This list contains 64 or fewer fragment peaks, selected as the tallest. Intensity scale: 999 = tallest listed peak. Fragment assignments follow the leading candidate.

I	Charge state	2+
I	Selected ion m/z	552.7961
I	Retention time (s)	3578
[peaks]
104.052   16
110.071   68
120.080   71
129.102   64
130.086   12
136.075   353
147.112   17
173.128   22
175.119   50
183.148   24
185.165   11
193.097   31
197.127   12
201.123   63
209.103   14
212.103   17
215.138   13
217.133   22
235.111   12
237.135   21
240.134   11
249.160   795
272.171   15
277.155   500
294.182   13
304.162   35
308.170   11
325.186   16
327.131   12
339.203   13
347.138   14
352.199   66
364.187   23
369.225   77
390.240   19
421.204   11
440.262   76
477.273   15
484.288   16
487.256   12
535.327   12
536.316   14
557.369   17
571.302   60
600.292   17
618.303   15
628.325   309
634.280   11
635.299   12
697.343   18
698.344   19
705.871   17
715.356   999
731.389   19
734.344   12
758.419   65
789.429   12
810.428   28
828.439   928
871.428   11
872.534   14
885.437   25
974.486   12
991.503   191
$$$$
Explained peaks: 104.05: immonium M | 136.08: immonium Y | 173.13: int. IS-CO | 201.12: int. IS | 249.16: a2 | 272.17: y2 | 277.16: b2 | 347.14: int. SGMA | 352.20: y3-NH3 | 364.19: int. YIS | 369.23: y3 | 390.24: b3 | 440.26: y4 | 477.27: b4 | 571.30: y5 | 628.33: y6 | 697.34: y7-H2O | 715.36: y7 | 810.43: y8-H2O | 828.44: y8 | 974.49: y9-NH3 | 991.50: y9
Assignment: IYISGMAPRP, 99%
Mods: none | Formula: C50H81N13O13S | Cleavage: one end was not made by the enzyme | Order taken from the database: R9-P10

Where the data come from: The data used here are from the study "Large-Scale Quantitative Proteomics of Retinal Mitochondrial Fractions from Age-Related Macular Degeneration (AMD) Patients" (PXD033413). The sample material stems from Homo sapiens. Sample conditions: material: retinal pigment epithelium, organelle-enriched fraction; clinical group: early AMD (Minnesota Grading System stage 2). Digestion protease: trypsin. Instrument | Orbitrap Fusion Lumos.